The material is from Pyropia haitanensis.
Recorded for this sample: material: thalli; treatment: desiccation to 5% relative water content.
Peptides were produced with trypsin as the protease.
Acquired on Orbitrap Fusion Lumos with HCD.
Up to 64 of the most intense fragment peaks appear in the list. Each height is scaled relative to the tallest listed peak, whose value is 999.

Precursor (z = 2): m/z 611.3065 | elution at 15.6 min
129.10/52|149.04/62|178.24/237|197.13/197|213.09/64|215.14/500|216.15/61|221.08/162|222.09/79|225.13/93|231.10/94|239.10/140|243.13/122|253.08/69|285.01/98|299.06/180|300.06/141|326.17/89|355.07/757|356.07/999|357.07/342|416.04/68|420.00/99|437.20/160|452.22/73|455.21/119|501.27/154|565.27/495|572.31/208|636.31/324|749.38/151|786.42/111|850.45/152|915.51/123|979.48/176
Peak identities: 129.10 = y1-H2O, 215.14 = a2, 225.13 = b2-H2O, 243.13 = b2, 455.21 = b4-H2O, 501.27 = y5-CH4SO, 565.27 = y5, 572.31 = y6-CH4SO, 636.31 = y6, 749.38 = y7, 850.45 = y8, 979.48 = y9
Likeliest peptide: EIETLAPSSM(+15.99)K
Probability correct: 0.99
Calculated mass: 1220.5959 Da
Precursor mass error: +2.1 ppm
Explained intensity: 37%
Bonds covered: 5 of 10
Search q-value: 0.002
Order not shown by the fragments: E1-I2, P7-K11